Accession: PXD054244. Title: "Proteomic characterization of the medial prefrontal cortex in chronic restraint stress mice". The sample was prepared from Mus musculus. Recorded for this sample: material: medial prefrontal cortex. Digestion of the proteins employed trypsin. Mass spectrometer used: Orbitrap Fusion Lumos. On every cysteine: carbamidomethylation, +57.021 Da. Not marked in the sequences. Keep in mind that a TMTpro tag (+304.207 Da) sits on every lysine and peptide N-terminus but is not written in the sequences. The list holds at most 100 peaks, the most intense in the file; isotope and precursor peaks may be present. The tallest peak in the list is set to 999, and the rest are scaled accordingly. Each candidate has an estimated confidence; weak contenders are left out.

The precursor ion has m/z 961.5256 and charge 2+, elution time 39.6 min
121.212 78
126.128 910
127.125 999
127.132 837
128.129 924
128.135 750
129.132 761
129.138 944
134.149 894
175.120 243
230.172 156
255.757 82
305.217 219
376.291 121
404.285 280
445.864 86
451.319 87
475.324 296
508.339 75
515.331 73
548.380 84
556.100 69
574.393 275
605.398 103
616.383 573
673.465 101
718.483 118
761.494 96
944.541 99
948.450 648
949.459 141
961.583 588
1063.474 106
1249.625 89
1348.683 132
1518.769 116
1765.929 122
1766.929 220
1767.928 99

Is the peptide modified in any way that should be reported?
None.

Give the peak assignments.
126.128 = reporter ion | 127.125 = reporter ion | 127.132 = reporter ion | 128.129 = reporter ion | 128.135 = reporter ion | 129.132 = reporter ion | 129.138 = reporter ion | 134.149 = reporter ion | 175.120 = y1 | 305.217 = whole tag | 376.291 = a1 | 404.285 = b1 | 475.324 = b2 | 515.331 = y5 | 574.393 = b3 | 616.383 = y6 | 673.465 = b4 | 948.450 = y9 | 949.459 = y9 iso1 | 1518.769 = y15

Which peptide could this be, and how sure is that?
VAVVSVDGCDTGVALR
Confidence: firm

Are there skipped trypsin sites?
Zero missed sites.

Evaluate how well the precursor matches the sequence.
The calculated m/z is 961.5205, so the error is +5.4 ppm.